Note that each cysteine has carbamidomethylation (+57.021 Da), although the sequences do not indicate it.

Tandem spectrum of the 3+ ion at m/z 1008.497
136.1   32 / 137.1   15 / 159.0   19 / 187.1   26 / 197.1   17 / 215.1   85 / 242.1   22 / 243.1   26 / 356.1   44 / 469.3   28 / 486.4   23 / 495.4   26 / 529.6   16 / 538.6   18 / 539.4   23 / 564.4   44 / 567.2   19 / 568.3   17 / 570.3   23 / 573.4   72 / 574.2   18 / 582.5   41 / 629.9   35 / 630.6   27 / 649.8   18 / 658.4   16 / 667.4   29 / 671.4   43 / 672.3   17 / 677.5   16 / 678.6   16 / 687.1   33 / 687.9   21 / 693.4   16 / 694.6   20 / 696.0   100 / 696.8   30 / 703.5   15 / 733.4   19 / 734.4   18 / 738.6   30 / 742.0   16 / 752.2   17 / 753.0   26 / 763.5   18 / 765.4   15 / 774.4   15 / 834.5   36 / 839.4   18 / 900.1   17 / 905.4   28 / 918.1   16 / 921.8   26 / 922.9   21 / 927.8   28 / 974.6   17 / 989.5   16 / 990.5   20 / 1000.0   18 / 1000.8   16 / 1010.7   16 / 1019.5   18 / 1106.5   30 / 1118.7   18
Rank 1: ELPPINSHQTNSSLGGIGDSNAYTTINSK(+8) (highly likely)
Molecular formula: C121[13C]6H203N35[15N]2O48
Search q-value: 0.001
Neutral mass: 3022.469 Da
Residues the ladder does not order: E1-L2, P3-S13, L14-D19, S28-K29
Fragment assignments:
136.1 → imm. Y
215.1 → a2
242.1 → y2
243.1 → b2
356.1 → y3
469.3 → y4
570.3 → y5
671.4 → y6
672.3 → y6 iso1
703.5 → b13 2+
733.4 → b7-H2O
834.5 → y7
905.4 → y8
1019.5 → y9
1106.5 → y10

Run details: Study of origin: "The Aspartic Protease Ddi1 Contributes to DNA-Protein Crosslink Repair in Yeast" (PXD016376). Species: Saccharomyces cerevisiae. Chromatin pellets in 8 M urea, reduced/alkylated, Benzonase plus LysC then trypsin digestion, C18 desalting; 50 cm C18 nano-LC (nLC1000) on Orbitrap Fusion, HCD/EThcD fragmentation, ion-trap MS/MS, SILAC quantification. Experimental condition: material: chromatin fraction. Protease: trypsin. The peptide ions were fragmented by HCD; the mass spectrometer was Orbitrap Fusion. Fragment masses are of low resolution, good to about 0.5 m/z.